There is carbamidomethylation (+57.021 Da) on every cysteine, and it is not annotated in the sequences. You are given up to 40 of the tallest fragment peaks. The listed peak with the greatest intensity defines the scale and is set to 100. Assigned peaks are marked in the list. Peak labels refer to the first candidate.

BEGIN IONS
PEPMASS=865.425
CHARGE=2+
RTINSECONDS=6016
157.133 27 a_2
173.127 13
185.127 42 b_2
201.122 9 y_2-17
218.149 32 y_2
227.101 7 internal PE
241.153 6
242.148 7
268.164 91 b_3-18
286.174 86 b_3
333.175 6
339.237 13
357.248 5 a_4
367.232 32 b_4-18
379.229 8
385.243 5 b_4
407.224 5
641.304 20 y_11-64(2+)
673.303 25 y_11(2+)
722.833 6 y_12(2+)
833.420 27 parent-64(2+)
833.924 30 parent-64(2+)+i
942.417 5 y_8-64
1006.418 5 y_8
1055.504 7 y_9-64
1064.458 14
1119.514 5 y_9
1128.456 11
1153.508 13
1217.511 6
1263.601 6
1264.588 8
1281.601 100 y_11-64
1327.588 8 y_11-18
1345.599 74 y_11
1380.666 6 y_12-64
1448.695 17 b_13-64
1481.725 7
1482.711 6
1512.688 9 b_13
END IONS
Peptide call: ALTVPELTQQM(ox)FDAK with a sodium ion in place of a proton (+21.982 Da) (unlocalised)
Confidence: 0.40
Other candidates: anything else (0.60)
Observed mass: 1728.835 Da

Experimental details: The proteins underwent trypsin digestion. Spectra from Q Exactive.